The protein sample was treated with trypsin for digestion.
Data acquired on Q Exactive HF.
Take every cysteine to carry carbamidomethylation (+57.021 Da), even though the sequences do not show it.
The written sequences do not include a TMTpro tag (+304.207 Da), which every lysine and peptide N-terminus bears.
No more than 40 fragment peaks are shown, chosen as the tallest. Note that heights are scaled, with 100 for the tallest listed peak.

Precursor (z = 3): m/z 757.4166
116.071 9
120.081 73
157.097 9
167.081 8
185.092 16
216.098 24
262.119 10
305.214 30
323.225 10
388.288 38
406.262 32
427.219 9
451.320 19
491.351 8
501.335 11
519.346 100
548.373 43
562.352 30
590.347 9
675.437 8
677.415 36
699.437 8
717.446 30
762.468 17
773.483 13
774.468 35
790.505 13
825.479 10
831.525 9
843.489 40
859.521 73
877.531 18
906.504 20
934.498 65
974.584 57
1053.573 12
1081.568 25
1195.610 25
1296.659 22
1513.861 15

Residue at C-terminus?
P = proline.

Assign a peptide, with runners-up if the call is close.
TLPTGCFNTPSIEKP (confidence 0.99)

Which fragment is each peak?
y1 116.07; y2 548.37; y3 677.42; y4 790.51; y5 877.53; y6 974.58; b1 406.26; b2 519.35; b4 717.45; b5 774.47; b6 934.50; b7 1081.57; b8 1195.61; b9 1296.66; y5-H2O 859.52; b2-H2O 501.34; b4-H2O 699.44; a2 491.35; a6 906.50; a7 1053.57; PS-CO internal 157.10; PS-H2O internal 167.08; PS internal 185.09; NT internal 216.10; FN internal 262.12; PSIE internal 427.22; EK internal 562.35; IEK internal 675.44; SIEK internal 762.47; F immonium 120.08; cleaved tag 305.21

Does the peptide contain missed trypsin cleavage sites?
Missed sites: 0.